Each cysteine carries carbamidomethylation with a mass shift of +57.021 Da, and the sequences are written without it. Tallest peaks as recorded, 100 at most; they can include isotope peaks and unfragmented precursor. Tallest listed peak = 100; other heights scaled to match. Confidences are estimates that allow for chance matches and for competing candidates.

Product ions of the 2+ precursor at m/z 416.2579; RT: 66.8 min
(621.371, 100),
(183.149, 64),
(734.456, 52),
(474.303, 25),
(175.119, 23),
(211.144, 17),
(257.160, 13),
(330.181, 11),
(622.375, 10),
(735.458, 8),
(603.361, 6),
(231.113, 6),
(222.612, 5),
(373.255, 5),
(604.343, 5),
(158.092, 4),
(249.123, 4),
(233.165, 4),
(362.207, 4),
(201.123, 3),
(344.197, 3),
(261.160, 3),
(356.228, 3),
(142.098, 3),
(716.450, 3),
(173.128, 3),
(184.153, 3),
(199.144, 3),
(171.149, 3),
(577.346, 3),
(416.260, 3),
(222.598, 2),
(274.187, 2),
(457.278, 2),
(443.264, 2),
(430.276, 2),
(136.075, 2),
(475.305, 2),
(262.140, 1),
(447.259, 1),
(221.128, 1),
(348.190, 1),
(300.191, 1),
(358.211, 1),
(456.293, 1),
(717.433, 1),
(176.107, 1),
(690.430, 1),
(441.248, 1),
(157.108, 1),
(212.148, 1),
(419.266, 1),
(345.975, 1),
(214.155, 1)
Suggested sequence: PLFTVVR
Match probability: 99%
PTMs: none
Molecular formula: C40H66N10O9
Monoisotopic mass: 830.5014 Da
Error: -0.2 ppm
Matched intensity: 94%
Bonds covered: 6 of 6
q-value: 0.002
Organism: Cajanus cajan
Order not shown by the fragments: none
Annotation:
157.11,y1-H2O
158.09,y1-NH3
171.15,internal VV-CO
173.13,internal TV-CO
175.12,y1
183.15,a2
184.15,a2 isotope
199.14,internal VV
201.12,internal TV
211.14,b2
212.15,b2 isotope
221.13,internal FT-CO
231.11,internal FT-H2O
233.17,internal LF-CO
249.12,internal FT
257.16,y2-NH3
261.16,internal LF
274.19,y2
300.19,internal TVV
330.18,internal FTV-H2O
344.20,internal LFT-H2O
348.19,internal FTV
356.23,y3-NH3
358.21,b3
362.21,internal LFT
373.26,y3
416.26,precursor 2+
441.25,b4-H2O
447.26,internal FTVV
456.29,y4-H2O
457.28,y4-NH3
474.30,y4
475.31,y4 isotope
603.36,y5-H2O
604.34,y5-NH3
621.37,y5
622.38,y5 isotope
716.45,y6-H2O
717.43,y6-NH3
734.46,y6
735.46,y6 isotope

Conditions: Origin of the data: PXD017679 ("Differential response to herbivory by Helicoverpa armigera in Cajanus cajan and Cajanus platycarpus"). Taxonomy: Cajanus cajan. Sample conditions: material: leaf. Protease: trypsin. Instrument | Q Exactive HF.